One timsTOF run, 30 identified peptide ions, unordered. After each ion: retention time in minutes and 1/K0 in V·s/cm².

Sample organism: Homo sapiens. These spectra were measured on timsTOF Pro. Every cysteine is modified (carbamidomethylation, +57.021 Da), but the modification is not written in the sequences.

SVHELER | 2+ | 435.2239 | 3.8 min | 0.800
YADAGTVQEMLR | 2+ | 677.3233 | 53.6 min | 0.977
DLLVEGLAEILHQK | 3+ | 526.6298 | 95.5 min | 0.848
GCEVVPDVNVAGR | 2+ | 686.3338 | 47.2 min | 0.967
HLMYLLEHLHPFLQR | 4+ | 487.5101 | 75.6 min | 0.832
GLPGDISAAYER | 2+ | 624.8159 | 50.2 min | 0.932
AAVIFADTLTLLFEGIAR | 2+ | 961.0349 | 113.5 min | 1.182
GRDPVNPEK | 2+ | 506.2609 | 4.6 min | 0.818
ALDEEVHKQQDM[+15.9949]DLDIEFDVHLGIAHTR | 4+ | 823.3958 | 63.5 min | 1.034
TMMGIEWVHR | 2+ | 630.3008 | 53.2 min | 0.958
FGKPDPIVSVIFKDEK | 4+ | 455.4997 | 62.8 min | 0.809
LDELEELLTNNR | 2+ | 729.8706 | 73.7 min | 1.015
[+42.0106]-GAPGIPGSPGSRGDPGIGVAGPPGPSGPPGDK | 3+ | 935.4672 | 111.5 min | 0.990
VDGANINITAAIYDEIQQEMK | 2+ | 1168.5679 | 102.5 min | 1.221
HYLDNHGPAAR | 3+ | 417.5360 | 16.3 min | 0.761
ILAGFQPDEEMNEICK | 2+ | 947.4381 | 66.5 min | 1.144
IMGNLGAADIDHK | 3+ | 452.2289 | 39.5 min | 0.809
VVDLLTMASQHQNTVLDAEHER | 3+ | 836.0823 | 63.9 min | 1.052
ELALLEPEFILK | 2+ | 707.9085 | 94.6 min | 1.023
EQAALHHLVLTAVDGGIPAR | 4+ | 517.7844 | 68.6 min | 0.913
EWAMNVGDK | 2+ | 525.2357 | 40.9 min | 0.866
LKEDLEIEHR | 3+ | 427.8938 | 27.6 min | 0.764
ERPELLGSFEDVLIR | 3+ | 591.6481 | 82.7 min | 0.830
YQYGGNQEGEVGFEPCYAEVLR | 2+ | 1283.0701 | 72.0 min | 1.291
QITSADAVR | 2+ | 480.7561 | 22.6 min | 0.830
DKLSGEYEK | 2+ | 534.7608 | 16.1 min | 0.874
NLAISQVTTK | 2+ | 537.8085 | 37.7 min | 0.880
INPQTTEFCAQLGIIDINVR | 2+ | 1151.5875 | 87.8 min | 1.279
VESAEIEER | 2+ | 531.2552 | 23.2 min | 0.876
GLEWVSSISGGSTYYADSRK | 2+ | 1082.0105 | 68.9 min | 1.250